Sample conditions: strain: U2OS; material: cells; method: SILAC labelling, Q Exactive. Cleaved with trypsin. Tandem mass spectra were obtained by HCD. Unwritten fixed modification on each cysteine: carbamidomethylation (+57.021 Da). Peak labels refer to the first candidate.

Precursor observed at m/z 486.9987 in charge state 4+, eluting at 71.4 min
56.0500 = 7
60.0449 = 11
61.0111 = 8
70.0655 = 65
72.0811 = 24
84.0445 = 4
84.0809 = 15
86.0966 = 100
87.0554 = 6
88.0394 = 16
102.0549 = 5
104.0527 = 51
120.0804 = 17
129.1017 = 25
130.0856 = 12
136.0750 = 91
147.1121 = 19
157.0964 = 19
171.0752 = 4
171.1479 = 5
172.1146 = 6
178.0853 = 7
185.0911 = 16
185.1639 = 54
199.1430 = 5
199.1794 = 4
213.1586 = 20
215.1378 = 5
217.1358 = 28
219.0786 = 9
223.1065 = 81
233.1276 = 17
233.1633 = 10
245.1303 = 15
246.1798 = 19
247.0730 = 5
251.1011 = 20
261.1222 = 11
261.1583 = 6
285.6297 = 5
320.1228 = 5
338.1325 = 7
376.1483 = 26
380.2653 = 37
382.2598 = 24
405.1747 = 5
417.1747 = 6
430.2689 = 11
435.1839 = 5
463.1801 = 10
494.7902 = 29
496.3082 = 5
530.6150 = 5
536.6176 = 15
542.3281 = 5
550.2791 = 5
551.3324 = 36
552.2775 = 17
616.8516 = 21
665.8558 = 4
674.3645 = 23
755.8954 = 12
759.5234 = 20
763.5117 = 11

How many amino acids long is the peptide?
It contains 16 residues.

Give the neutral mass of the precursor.
Result 1943.966 Da; calc: (m/z − 1.00728) × 4.

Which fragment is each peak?
147.1121 y1 +K, 246.1798 y2 +V, 430.2689 y7++, 494.7902 y8++ +E, 551.3324 y9++ +L, 616.8516 y10++ +M, 674.3645 y11++ +D, 755.8954 y12++ +Y, 536.6176 y13+++ +P, 251.1011 b2 +SY, 338.1325 b3 +S, 435.1839 b4 +P, 129.1017 y1-H2O, 130.0856 y1-NH3, 542.3281 y9-H2O++, 665.8558 y11-NH3++, 320.1228 b3-H2O, 417.1747 b4-H2O, 60.0449 a1, 223.1065 a2, 157.0964 int. SP-CO, 185.0911 int. SP, 217.1358 int. ML-CO, 219.0786 int. DM-CO, 233.1276 int. PY-CO, 245.1303 int. ML, 247.0730 int. DM, 261.1222 int. PY, 376.1483 int. PYD, 463.1801 int. SPYD, 70.0655 imm. P, 72.0811 imm. V, 84.0445 imm. E-H2O, 84.0809 imm. K-NH3, 86.0966 imm. L/I, 88.0394 imm. D, 102.0549 imm. E, 104.0527 imm. M, 136.0750 imm. Y

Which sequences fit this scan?
SYSPYDMLESIRKEVK
Reliability: 0.99
Other candidates: none found